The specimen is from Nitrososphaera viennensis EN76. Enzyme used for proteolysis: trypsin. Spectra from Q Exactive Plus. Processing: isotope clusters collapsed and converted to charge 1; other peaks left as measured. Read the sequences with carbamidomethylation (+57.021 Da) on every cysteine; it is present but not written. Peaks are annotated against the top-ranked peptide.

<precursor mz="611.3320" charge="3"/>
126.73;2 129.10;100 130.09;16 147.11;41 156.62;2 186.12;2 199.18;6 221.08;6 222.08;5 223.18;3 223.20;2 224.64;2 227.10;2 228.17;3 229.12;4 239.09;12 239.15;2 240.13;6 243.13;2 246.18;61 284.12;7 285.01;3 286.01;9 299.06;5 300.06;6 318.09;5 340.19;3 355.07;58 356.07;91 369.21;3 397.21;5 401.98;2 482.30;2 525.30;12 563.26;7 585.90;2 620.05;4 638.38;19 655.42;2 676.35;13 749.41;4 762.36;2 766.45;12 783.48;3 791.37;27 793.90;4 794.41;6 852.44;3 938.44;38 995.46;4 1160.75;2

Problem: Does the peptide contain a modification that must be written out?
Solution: No modification to report.

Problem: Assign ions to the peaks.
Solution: y1 (147.11), y2 (246.18), y5 (563.26), y6 (676.35), y7 (791.37), y8 (938.44), y15++ (852.44), b2 (186.12), b5 (525.30), b6 (638.38), b7 (766.45), b14++ (793.90), y1-H2O (129.10), y1-NH3 (130.09), y2-H2O (228.17), b7-NH3 (749.41), int. PE (227.10), int. DL (229.12), int. EL (243.13), int. GPE (284.12), int. SDD (318.09), int. PEL (340.19), int. GPEL (397.21)

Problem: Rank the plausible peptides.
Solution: KGPELLQKFDLSDDVK
Reliability: 0.99